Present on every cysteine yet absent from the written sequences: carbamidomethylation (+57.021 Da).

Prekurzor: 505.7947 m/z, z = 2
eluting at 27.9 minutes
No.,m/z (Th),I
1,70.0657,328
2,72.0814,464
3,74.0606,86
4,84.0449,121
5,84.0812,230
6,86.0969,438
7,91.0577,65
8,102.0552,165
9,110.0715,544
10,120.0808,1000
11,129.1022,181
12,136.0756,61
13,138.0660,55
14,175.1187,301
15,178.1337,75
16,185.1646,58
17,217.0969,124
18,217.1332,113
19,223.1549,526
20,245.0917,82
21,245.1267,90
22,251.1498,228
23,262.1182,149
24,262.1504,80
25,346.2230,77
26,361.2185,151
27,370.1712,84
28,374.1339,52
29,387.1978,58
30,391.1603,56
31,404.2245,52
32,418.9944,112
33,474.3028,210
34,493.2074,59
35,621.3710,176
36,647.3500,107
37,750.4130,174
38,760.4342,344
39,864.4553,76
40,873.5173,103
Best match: HILFIPDR
Estimated confidence: secure, 99%
Modified residues: none; Explained intensity: 58%; Protein: Quinolinate synthase (nadA, C7G7P4); Residues: 152-159; Taxon: Roseburia intestinalis; Residues whose order the peaks leave open: F4-I5
Ions assigned:
175.1187 y1
387.1978 y3
647.3500 y5
760.4342 y6
873.5173 y7
251.1498 b2
361.2185 b6 2+
370.1712 y3-NH3
346.2230 b3-H2O
223.1549 a2
70.0657 Imm-P
86.0969 Imm-L/I
110.0715 Imm-H
120.0808 Imm-F
Looks chimeric with: FNEFIVSR, 2+, precursor 506.27. Ions: b2 262.1182, y2 262.1504, b3 391.1603, y4 474.3028, y5 621.3710, y6 750.4130, y7 864.4553

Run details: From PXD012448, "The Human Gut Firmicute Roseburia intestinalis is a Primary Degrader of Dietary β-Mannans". In terms of species, the sample is from Roseburia intestinalis L1-82. Sample conditions: strain: L1-82; genome: PRJNA30005; medium: YCFA with 0.5% glucose; time: mid-exponential phase. enzyme=trypsin. Acquisition details: instrument Q Exactive, fragmentation HCD.